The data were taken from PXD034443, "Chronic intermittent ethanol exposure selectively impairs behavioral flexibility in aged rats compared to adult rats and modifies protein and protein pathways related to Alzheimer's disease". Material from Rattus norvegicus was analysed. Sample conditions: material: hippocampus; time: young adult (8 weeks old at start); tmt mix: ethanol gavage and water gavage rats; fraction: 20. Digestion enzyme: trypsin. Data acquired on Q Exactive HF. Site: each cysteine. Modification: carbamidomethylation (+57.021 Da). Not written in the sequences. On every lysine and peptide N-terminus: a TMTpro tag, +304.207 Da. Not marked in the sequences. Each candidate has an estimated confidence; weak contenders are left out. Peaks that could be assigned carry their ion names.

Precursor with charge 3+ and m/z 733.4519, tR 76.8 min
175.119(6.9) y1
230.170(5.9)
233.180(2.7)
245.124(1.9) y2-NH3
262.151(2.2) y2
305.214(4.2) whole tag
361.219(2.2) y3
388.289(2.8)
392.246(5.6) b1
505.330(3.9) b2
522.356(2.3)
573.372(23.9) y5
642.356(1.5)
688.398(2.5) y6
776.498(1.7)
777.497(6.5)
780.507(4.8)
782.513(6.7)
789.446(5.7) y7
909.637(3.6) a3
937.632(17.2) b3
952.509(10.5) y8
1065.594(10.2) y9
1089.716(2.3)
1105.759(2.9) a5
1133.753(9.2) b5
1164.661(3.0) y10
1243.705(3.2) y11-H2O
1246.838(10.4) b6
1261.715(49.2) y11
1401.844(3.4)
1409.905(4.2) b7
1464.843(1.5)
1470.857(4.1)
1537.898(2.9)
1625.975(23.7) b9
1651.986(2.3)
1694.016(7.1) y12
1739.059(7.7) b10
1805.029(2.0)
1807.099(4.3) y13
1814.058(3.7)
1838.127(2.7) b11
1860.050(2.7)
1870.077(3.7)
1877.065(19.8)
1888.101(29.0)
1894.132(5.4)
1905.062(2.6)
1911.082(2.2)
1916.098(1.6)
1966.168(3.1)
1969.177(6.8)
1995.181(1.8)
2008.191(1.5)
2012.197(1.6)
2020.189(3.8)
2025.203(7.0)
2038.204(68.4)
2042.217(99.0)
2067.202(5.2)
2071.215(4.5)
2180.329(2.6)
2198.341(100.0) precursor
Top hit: SLKPVLYTDLVVSR
Est. probability: 0.99
Runners-up: n/a
Chemical formula: C89[13C]14H174N20[15N]4O27
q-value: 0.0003
Protein match: Pleckstrin and Sec7 domain containing (Psd, A0A8I6GKK2)
Taxon: Rattus norvegicus